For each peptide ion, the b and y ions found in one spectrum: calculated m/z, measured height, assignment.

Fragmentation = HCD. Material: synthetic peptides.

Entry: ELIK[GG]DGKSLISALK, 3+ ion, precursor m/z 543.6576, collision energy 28
147.1128 / 16 (y1)
243.1339 / 19 (b2)
260.1969 / 7 (y2)
266.1787 / 2 (y5(2+))
322.7207 / 1 (y6(2+))
331.2340 / 3 (y3)
366.2367 / 2 (y7(2+))
418.2660 / 18 (y4)
430.2842 / 3 (y8(2+))
458.7949 / 50 (y9(2+))
516.3084 / 34 (y10(2+))
531.3501 / 32 (y5)
598.3559 / 1 (b4)
637.3774 / 97 (y11(2+))
644.4341 / 11 (y6)
693.9194 / 100 (y12(2+))
731.4662 / 32 (y7)
750.4614 / 9 (y13(2+))
916.5826 / 3 (y9)
1031.6095 / 5 (y10)

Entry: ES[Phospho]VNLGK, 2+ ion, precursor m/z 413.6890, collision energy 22
147.1128 / 12 (y1)
204.1343 / 100 (y2)
297.0482 / 3 (b2)
317.2183 / 44 (y3)
431.2613 / 72 (y4)
510.1596 / 1 (b4)
530.3297 / 11 (y5)
697.3280 / 5 (y6)

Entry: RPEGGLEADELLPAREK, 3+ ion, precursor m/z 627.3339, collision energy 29
147.1128 / 1 (y1)
254.1611 / 2 (b2)
300.6768 / 17 (y5(2+))
357.2189 / 7 (y6(2+))
370.1903 / 4 (b7(2+))
405.7089 / 3 (b8(2+))
413.7609 / 2 (y7(2+))
463.2223 / 10 (b9(2+))
478.2822 / 3 (y8(2+))
497.2467 / 2 (b5)
503.2936 / 2 (y4)
527.7437 / 27 (b10(2+))
535.7957 / 2 (y9(2+))
571.3142 / 2 (y10(2+))
584.2856 / 10 (b11(2+))
600.3464 / 100 (y5)
610.3307 / 6 (b6)
640.8277 / 3 (b12(2+))
713.4304 / 25 (y6)
739.3734 / 10 (b7)
810.4105 / 6 (b8)
826.5145 / 9 (y7)
862.4467 / 1 (y16(2+))
867.4445 / 2 (b16(2+))
925.4374 / 14 (b9)
955.5571 / 3 (y8)
1054.4800 / 39 (b10)
1070.5841 / 3 (y9)
1167.5641 / 25 (b11)
1280.6481 / 4 (b12)

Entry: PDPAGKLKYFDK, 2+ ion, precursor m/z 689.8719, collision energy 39
147.1128 / 100 (y1)
213.0870 / 89 (b2)
262.1397 / 47 (y2)
310.1397 / 9 (b3)
381.1768 / 5 (b4)
409.2082 / 35 (y3)
499.7871 / 10 (y8(2+))
535.3057 / 11 (y9(2+))
566.2933 / 7 (b6)
572.2715 / 46 (y4)
583.8320 / 35 (y10(2+))
700.3665 / 30 (y5)
813.4505 / 26 (y6)
998.5670 / 25 (y8)
1069.6040 / 23 (y9)
1166.6569 / 10 (y10)